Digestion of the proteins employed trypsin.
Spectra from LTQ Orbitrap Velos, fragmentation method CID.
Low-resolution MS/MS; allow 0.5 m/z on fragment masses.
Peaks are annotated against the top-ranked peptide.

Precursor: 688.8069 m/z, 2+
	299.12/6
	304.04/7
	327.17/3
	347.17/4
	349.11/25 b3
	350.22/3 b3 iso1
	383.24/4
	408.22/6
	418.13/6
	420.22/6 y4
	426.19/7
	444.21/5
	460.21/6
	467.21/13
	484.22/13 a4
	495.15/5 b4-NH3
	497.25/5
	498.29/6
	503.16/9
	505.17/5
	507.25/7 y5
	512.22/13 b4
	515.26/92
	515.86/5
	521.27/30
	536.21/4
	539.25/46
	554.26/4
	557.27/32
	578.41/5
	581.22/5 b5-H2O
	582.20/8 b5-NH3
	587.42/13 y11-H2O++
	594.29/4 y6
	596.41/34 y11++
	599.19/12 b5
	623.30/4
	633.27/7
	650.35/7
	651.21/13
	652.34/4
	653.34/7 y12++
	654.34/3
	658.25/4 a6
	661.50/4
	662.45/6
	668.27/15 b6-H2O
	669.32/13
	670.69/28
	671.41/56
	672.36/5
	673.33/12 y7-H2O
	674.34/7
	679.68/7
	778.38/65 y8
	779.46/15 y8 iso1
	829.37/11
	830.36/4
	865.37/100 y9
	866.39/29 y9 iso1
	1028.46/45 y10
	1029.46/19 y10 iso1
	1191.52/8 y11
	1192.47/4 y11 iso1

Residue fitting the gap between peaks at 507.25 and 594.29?
A gap of 87.04 fits serine (S), residue mass 87.03.

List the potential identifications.
ANYYSSPSSGSTR [very strong]

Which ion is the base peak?
m/z 865.37, ion y9, the last 9 residues (SSPSSGSTR), charge 1+.

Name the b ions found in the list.
b3, b4 and b5.